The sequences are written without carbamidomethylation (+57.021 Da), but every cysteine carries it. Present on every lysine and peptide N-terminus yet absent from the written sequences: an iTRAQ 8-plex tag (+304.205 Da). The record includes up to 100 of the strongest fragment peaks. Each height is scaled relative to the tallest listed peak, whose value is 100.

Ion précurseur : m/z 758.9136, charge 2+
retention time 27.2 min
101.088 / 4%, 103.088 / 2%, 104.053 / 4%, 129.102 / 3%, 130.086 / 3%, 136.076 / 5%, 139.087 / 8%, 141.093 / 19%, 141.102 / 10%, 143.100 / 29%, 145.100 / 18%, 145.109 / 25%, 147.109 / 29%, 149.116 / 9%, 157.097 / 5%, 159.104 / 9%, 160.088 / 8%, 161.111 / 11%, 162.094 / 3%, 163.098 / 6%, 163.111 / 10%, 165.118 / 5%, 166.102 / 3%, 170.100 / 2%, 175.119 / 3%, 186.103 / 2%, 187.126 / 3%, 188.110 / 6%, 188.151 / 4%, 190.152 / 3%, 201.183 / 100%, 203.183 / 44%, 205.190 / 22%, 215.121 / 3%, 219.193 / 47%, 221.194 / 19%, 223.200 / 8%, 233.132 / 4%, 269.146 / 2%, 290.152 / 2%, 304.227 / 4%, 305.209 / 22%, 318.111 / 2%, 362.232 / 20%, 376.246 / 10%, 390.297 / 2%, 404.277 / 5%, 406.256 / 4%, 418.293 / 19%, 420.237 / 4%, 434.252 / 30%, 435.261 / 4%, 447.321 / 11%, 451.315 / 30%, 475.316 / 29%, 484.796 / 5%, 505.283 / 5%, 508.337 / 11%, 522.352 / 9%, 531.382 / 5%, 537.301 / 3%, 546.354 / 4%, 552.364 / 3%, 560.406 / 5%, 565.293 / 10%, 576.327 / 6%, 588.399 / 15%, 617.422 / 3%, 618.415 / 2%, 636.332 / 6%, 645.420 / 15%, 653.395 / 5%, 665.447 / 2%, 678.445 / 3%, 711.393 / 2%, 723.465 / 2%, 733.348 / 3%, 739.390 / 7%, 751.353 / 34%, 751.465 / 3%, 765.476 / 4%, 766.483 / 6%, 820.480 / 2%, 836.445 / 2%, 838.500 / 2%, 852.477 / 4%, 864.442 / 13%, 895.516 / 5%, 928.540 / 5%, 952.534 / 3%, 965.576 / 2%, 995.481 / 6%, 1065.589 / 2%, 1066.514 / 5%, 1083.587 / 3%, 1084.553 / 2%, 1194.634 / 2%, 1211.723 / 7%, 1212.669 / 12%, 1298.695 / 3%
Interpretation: EMADIMAK
Estimated confidence: high
Modifications: only the fixed ones
Formula: C51[13C]14H113N15[15N]2O19S2
Monoisotopic mass: 1515.8250 Da
Precursor error: -8.2 ppm
Source protein: Uncharacterized protein (MAE_25730, B0JI97)
Protein positions: 35-42
Organism: Microcystis aeruginosa
Neutral mass: 1515.813 Da
Residues whose order the peaks leave open: none
Peak assignments:
* 104.053 = imm. M
* 305.209 = cleaved tag
* 406.256 = a1
* 434.252 = b1
* 451.315 = y1
* 522.352 = y2
* 537.301 = a2
* 565.293 = b2
* 636.332 = b3
* 653.395 = y3
* 733.348 = b4-H2O
* 751.353 = b4
* 766.483 = y4
* 836.445 = a5
* 864.442 = b5
* 952.534 = y6
* 995.481 = b6
* 1065.589 = y7-H2O
* 1066.514 = b7
* 1083.587 = y7

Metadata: Taxonomy: Microcystis aeruginosa. The sample: strain: FACHB-905; material: cells; medium: BG-11 with varied phosphorus; time: 7 days; mixed conditions: phosphorus 5.4 mg/L (2 replicates), 0.054 mg/L (3 replicates), 0 mg/L (3 replicates); fraction: SCX fraction 7. The proteins had been digested by trypsin. Which instrument and fragmentation? Q Exactive HF and HCD.